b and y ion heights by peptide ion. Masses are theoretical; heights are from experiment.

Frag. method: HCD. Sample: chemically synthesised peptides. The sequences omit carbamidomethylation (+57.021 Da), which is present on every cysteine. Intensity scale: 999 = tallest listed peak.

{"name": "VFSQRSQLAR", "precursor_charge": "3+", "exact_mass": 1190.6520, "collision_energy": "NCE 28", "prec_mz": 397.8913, "ions": [[175.119,42,"y1+"],[246.156,10,"y2+"],[247.144,30,"b2+"],[334.176,1,"b3+"],[353.188,1,"b6++"],[359.240,9,"y3+"],[365.720,12,"y6++"],[429.749,40,"y7++"],[462.235,1,"b4+"],[473.265,999,"y8++"],[473.759,507,"b8++"],[487.299,5,"y4+"],[546.799,634,"y9++"],[574.331,25,"y5+"],[730.432,1,"y6+"]]}

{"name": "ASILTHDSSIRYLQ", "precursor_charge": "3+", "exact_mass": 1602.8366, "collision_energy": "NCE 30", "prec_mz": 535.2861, "ions": [[147.076,274,"y1+"],[159.076,503,"b2+"],[260.160,33,"y2+"],[272.160,94,"b3+"],[385.245,29,"b4+"],[559.783,974,"y9++"],[579.325,160,"y4+"],[591.317,140,"b11++"],[610.307,838,"y10++"],[666.849,999,"y11++"],[672.849,251,"b12++"],[692.409,113,"y5+"],[723.391,751,"y12++"],[729.391,294,"b13++"],[766.907,651,"y13++"],[779.441,138,"y6+"],[866.473,282,"y7+"],[981.500,392,"y8+"],[1118.559,148,"y9+"],[1219.607,105,"y10+"]]}

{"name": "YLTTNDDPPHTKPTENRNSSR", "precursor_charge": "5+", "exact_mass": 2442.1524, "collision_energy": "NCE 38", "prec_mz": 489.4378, "ions": [[175.119,117,"y1+"],[262.151,23,"y2+"],[277.155,200,"b2+"],[354.176,27,"y9+++"],[367.189,430,"y6++"],[378.202,44,"b3+"],[431.710,40,"y7++"],[461.889,13,"b12+++"],[463.226,79,"y4+"],[476.243,519,"y12+++"],[482.234,135,"y8++"],[494.240,20,"b13+++"],[508.594,497,"y13+++"],[530.760,943,"y9++"],[540.945,841,"y14+++"],[579.287,20,"y15+++"],[593.293,15,"b5+"],[594.808,437,"y10++"],[619.327,13,"y5+"],[645.331,999,"y11++"],[692.331,17,"b12++"],[713.861,480,"y12++"],[733.370,55,"y6+"],[762.387,605,"y13++"],[810.914,245,"y14++"],[963.460,16,"y8+"],[1060.513,62,"y9+"],[1188.608,17,"y10+"]]}

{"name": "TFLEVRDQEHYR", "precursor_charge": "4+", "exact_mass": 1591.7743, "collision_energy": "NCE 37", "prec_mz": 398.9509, "ions": [[175.119,735,"y1+"],[238.124,122,"y3++"],[249.123,74,"b2+"],[338.182,562,"y2+"],[368.184,65,"y8+++"],[448.893,18,"y10+++"],[475.241,496,"y3+"],[502.239,113,"y7++"],[551.773,975,"y8++"],[604.284,138,"y4+"],[616.294,999,"y9++"],[628.307,199,"b10++"],[672.836,297,"y10++"],[732.342,273,"y5+"],[847.369,250,"y6+"]]}

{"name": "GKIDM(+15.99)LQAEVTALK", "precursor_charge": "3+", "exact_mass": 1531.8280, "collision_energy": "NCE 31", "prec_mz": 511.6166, "ions": [[147.113,292,"y1+"],[186.124,157,"b2+"],[260.197,173,"y2+"],[281.139,129,"b5++"],[299.208,29,"b3+"],[331.234,171,"y3+"],[337.681,73,"b6++"],[401.710,20,"b7++"],[414.235,100,"b4+"],[432.282,377,"y4+"],[437.229,28,"b8++"],[531.350,424,"y5+"],[561.270,538,"b5+"],[637.326,19,"b12++"],[660.393,419,"y6+"],[674.354,255,"b6+"],[674.363,255,"y12++"],[731.430,999,"y7+"],[738.411,33,"y13++"],[802.413,122,"b7+"],[859.488,102,"y8+"],[873.450,68,"b8+"],[1002.492,31,"b9+"]]}

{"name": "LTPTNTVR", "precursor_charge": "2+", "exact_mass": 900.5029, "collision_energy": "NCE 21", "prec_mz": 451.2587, "ions": [[175.119,3,"y1+"],[215.139,159,"b2+"],[274.187,1,"y2+"],[295.666,1,"y5++"],[344.193,999,"y6++"],[375.235,2,"y3+"],[394.717,30,"y7++"],[489.278,17,"y4+"],[590.326,18,"y5+"],[687.378,327,"y6+"],[788.426,5,"y7+"]]}